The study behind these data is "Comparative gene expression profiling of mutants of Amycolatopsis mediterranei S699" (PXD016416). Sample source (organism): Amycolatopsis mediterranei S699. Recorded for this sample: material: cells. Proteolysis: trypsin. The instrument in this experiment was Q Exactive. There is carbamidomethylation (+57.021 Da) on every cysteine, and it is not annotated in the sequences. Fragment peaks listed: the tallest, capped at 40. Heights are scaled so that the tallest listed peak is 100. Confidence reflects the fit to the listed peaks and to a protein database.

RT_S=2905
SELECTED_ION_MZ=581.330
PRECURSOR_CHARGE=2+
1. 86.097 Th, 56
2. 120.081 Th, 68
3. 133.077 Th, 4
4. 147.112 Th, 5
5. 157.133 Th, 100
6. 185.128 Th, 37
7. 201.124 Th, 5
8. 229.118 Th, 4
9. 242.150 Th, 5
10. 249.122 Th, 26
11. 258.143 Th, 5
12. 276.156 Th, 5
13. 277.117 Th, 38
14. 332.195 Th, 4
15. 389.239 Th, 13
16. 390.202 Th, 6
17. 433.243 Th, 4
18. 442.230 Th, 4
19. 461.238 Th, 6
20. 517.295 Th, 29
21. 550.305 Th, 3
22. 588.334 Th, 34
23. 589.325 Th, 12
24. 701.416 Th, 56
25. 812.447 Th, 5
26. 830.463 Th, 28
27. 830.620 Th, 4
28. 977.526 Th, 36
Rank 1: AIFELAGALEK (prob. 0.99)
Molecular formula: C54H88N12O16; Explained intensity: 94%; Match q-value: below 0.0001; From protein: DNA polymerase I (polA, A0A9R0P256); Protein's organism: Amycolatopsis mediterranei
Fragment matches:
ion	m/z
L/I immonium	86.097
F immonium	120.081
y1	147.112
a2	157.133
b2	185.128
LAG internal	242.150
FE-CO internal	249.122
y2-H2O	258.143
y2	276.156
FE internal	277.117
b3	332.195
y3	389.239
IFE internal	390.202
a4	433.243
b4	461.238
y5	517.295
y6	588.334
y7	701.416
y8-H2O	812.447
y8	830.463
y9	977.526